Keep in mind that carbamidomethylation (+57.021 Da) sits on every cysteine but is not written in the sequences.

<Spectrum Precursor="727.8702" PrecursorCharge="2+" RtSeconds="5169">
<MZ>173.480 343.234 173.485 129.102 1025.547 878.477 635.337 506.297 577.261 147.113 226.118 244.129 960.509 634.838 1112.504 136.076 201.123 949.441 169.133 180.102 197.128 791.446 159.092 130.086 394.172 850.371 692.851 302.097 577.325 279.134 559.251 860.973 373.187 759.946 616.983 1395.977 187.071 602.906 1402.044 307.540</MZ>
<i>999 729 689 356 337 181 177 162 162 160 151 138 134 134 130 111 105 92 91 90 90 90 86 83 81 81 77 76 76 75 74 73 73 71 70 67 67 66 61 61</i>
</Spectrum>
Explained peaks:
- 129.10: y1-H2O
- 130.09: y1-NH3
- 136.08: immonium Y
- 147.11: y1
- 159.09: immonium W
- 169.13: int(PV-CO)
- 187.07: b2
- 197.13: int(PV)
- 244.13: int(DK)
- 302.10: b3
- 343.23: y3
- 373.19: int(SWV)
- 506.30: y4
- 559.25: b5-H2O
- 577.26: b5
- 577.33: y9 2+
- 634.84: y10 2+
- 635.34: y10 2+ iso1
- 791.45: y6
- 850.37: b7
- 878.48: y7
- 949.44: b8
- 1025.55: y8
- 1112.50: b9
Putative peptide: ADDKFSWVYPVK (99%)
Calculated monoisotopic mass: 1453.7242 Da
Bonds covered: 9 of 11
From protein: Branched-chain-amino-acid aminotransferase (CHLRE_05g245900v5, A0A2K3DS60)
Neutral mass: 1453.726 Da
Residues whose order the peaks leave open: A1-D2, P10-V11

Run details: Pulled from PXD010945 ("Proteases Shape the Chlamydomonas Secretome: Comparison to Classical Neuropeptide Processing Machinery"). Species sampled: Chlamydomonas reinhardtii. Protease used: trypsin. The measurements used Orbitrap Fusion as the mass spectrometer and HCD for fragmentation.